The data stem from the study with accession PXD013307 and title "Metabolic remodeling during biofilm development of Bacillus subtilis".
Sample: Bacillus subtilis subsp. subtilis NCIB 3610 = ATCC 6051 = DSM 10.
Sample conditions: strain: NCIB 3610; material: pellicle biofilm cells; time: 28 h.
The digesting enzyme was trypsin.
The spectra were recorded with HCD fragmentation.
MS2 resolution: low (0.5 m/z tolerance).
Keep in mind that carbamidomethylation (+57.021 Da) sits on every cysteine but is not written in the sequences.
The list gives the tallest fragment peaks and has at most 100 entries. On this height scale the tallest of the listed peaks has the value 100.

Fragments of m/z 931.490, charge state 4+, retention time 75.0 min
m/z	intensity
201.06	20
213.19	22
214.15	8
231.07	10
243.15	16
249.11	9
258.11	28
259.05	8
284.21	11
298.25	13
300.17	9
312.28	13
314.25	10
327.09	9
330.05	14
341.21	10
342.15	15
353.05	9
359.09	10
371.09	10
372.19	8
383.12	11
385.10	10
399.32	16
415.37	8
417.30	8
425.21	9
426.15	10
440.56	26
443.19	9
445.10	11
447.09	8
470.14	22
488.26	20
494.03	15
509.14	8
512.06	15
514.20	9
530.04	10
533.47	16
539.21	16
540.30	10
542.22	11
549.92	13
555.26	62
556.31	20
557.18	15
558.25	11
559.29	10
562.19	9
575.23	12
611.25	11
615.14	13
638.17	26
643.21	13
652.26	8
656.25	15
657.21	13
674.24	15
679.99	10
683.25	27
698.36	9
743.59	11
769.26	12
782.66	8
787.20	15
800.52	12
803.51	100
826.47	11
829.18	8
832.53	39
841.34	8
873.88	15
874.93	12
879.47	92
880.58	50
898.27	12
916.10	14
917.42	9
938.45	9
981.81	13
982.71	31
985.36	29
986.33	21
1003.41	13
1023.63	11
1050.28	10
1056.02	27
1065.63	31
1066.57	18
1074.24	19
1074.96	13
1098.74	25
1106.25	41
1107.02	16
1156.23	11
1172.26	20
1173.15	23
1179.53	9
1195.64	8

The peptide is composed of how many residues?
The peptide has 33 residues.

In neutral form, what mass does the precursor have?
3721.931 Da, where the mass equals 4 times (m/z − 1.00728).

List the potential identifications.
SAVTESVLESIISPVTM(ox)SEFLEEYWPVKPLVAR, 99%

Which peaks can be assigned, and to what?
555.26 y5+; 782.66 y7+; 879.47 y8+; 1065.63 y9+; 1106.25 y18++; 803.51 y20+++; 258.11 b3+; 359.09 b4+; 488.26 b5+; 575.23 b6+; 674.24 b7+; 1003.41 b10+; 470.14 b5-H2O+; 656.25 b7-H2O+; 556.31 y5+ M+1; 880.58 y8+ M+1; 1066.57 y9+ M+1

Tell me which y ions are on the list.
y5, y7, y8, y9, y18 and y20.

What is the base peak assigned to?
The ion at m/z 803.51 is y20+++, corresponding to the last 20 residues (PVTMSEFLEEYWPVKPLVAR), charge 3+.

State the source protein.
Uncharacterized protein YxbC (yxbC, P46327), residues 2 to 34.